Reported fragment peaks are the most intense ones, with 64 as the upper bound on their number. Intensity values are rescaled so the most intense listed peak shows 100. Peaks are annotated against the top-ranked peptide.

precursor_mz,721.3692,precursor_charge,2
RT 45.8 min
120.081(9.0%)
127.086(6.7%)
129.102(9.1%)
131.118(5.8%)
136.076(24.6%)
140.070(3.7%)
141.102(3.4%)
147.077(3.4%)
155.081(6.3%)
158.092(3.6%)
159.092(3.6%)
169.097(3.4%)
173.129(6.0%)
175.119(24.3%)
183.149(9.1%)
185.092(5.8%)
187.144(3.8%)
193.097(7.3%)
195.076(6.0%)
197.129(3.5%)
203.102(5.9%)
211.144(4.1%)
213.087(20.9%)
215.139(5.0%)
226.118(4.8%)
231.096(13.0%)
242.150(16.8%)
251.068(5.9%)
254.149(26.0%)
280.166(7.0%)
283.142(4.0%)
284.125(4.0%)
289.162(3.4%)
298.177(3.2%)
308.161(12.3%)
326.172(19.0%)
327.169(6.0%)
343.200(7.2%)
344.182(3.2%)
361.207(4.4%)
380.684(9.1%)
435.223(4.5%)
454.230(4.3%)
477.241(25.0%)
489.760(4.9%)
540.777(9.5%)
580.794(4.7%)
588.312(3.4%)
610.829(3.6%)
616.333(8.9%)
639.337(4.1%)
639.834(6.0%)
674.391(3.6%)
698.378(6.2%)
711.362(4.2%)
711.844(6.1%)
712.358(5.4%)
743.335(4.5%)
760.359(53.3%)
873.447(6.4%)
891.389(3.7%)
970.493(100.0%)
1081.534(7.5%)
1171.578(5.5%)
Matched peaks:
* 175.12 = y1 +R
* 289.16 = y2 +N
* 477.24 = y4 +TS
* 760.36 = y7 +PAD
* 380.68 = y7^2
* 873.45 = y8 +L
* 970.49 = y9 +P
* 231.10 = b2 +ET
* 344.18 = b3 +L
* 158.09 = y1-NH3
* 743.34 = y7-NH3
* 1081.53 = y10-NH3
* 540.78 = y10-H2O^2
* 213.09 = b2-H2O
* 326.17 = b3-H2O
* 454.23 = b4-H2O
* 203.10 = a2
* 712.36 = precursor-H2O^2
* 141.10 = int. PA-CO
* 169.10 = int. PA
* 183.15 = int. PL-CO
* 187.14 = int. TL-CO
* 197.13 = int. TL-H2O
* 211.14 = int. PL
* 215.14 = int. TL
* 226.12 = int. QP
* 242.15 = int. LQ
* 284.13 = int. PAD
* 343.20 = int. TLQ
Best hit: ETLQPLPADTSNR
Conf.: 99%
Mods: none | Formula: C60H100N18O23 | Precursor error: +2.1 ppm | Share of listed intensity explained: 62% | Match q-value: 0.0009 | Source protein: UTP--glucose-1-phosphate uridylyltransferase (PTSG_07251, F2UEH6) | Taxon: Salpingoeca rosetta | Neutral mass: 1440.724 Da | Residues the ladder does not order: E1-T2, P7-D9, T10-S11

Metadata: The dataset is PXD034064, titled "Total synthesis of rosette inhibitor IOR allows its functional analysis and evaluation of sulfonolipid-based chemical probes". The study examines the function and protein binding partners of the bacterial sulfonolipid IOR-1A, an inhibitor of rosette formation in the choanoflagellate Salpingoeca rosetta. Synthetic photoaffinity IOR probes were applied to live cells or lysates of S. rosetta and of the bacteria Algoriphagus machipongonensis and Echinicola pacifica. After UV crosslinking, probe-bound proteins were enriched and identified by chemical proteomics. Photoaffinity probe (7.5 µM) labelling with UV crosslinking, then click chemistry to biotin-TAMRA. Streptavidin enrichment with on-bead trypsin/Lys-C digestion, or in-gel digestion. Nano-LC on a 50 cm C18 column, DDA on Q Exactive Plus/HF. enzyme=trypsin.